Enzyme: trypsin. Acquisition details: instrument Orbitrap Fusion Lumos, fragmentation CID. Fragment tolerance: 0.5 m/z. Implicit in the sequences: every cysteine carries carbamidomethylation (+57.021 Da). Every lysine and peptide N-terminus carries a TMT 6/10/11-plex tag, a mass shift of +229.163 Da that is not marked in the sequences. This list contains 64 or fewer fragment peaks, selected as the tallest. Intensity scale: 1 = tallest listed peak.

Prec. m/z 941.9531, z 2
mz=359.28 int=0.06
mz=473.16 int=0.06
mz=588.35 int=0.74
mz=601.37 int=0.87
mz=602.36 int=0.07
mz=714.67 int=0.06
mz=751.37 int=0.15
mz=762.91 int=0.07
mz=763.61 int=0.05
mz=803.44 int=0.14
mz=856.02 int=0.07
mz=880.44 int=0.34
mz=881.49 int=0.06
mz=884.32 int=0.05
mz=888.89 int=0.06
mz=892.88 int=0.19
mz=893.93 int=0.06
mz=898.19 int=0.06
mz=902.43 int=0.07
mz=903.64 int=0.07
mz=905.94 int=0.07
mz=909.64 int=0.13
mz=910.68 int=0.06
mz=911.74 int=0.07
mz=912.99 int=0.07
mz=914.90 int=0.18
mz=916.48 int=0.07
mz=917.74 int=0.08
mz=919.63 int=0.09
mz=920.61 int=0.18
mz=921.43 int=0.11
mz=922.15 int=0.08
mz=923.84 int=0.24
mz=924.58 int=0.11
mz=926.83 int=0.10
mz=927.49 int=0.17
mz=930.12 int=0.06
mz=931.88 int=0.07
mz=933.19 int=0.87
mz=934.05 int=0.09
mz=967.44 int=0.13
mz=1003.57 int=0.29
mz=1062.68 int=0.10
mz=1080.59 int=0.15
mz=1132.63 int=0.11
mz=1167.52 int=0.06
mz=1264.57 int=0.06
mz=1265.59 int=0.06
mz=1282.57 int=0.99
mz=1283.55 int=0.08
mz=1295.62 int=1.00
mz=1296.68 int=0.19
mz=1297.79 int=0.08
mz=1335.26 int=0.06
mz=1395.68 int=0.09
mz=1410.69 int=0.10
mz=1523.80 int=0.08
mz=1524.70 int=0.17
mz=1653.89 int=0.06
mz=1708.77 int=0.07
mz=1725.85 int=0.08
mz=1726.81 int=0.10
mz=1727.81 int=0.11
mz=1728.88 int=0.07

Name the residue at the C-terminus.
R = arginine.

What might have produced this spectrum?
ENDYESISDLQQGR [secure]

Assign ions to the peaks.
b1 (359.28), b2 (473.16), b3 (588.35), y5 (601.37), y5 iso1 (602.36), b4 (751.37), y13++ (762.91), y7 (803.44), b5 (880.44), b5 iso1 (881.49), y8 (916.48), parent-H2O++ (933.19), b6 (967.44), y9 (1003.57), b7 (1080.59), y10 (1132.63), b8 (1167.52), b9-H2O (1264.57), b9 (1282.57), b9 iso1 (1283.55), y11 (1295.62), y11 iso1 (1296.68), b10 (1395.68), y12 (1410.69), b11 (1523.80), y13 (1524.70), b13 (1708.77)

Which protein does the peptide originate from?
Phosphoprotein associated with glycosphingolipid-enriched microdomains 1 (PAG1, Q9NWQ8), residues 414 to 427.